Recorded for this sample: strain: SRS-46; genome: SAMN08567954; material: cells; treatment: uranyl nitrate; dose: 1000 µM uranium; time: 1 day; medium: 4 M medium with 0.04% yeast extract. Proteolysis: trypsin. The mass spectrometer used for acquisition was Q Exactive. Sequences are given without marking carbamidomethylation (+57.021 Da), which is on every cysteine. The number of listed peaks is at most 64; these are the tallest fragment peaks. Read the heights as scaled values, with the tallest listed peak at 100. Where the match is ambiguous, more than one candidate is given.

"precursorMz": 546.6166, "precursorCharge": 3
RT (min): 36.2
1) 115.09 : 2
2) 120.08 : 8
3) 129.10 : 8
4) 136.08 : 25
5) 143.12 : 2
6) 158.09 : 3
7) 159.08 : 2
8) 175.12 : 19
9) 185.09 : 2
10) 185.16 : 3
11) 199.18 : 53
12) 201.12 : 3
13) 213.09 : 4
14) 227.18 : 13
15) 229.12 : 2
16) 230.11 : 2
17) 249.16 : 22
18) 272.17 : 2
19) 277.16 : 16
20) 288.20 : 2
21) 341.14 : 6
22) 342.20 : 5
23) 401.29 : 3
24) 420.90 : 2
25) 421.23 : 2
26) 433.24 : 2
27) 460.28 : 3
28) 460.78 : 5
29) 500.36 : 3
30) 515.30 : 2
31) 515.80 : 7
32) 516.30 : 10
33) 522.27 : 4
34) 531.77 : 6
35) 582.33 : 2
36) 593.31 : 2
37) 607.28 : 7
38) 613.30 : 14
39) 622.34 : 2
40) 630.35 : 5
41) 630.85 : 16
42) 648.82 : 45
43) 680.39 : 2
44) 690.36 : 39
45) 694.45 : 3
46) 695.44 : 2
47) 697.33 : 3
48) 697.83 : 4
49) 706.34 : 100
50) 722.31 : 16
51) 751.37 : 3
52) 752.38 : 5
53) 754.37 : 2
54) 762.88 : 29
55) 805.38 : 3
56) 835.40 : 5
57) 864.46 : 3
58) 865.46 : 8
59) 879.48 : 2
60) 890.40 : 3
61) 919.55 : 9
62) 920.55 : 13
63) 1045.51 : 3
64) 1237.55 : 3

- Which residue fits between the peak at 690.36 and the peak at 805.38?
  The residue mass of aspartate (D) is 115.03, which matches the gap of 115.02.

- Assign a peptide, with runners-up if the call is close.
  LLDAYTRDPAFAER
Estimated confidence: 0.99

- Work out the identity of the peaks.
  - y12^2, 706.34
- a2, 199.18
- y11^2, 648.82
- y6, 690.36
- y13^2, 762.88
- imm. Y, 136.08
- y1, 175.12
- y10^2, 613.30
- b2, 227.18
- imm. F, 120.08
- y9^2, 531.77
- b3, 342.20
- int DP, 213.09
- y12-NH3^2, 697.83
- y4, 522.27
- y7, 805.38
- y12-H2O^2, 697.33
- y9-NH3, 1045.51
- int LD-CO, 201.12
- y1-NH3, 158.09
- int LD, 229.12
- int DP-CO, 185.09
- y13-NH3^2, 754.37
- y5, 593.31